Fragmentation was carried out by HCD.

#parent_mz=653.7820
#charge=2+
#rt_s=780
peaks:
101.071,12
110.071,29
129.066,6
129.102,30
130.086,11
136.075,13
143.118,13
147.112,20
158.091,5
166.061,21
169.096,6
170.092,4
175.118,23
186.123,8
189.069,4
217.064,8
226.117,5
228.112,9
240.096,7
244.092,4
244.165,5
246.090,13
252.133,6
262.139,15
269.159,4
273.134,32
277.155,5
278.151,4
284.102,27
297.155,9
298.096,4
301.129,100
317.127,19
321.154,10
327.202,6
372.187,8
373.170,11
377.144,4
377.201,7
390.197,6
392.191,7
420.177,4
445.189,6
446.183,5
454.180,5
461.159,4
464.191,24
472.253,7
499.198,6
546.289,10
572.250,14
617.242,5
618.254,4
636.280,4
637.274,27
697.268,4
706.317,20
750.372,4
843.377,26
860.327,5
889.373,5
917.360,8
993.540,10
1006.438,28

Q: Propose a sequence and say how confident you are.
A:
1) YHYHC(cam)GVQDK | confident, 99%

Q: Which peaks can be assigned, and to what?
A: y1+ (147.112); y2+ (262.139); y3+ (390.197); y5+ (546.289); y6+ (706.317); y7+ (843.377); y8+ (1006.438); y9++ (572.250); b2+ (301.129); b3+ (464.191); y1-H2O+ (129.102); y1-NH3+ (130.086); y3-H2O+ (372.187); y3-NH3+ (373.170); b3-H2O+ (446.183); a2+ (273.134); int QD (244.092); int HC(cam) (298.096); int C(cam)GV (317.127); int YHC(cam) (461.159); imm Q (101.071); imm H (110.071); imm Y (136.075)

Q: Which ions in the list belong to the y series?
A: y1, y2, y3, y5, y6, y7, y8 and y9.

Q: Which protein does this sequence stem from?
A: PHD finger protein 6 (PHF6, Q8IWS0), residues 301 to 310.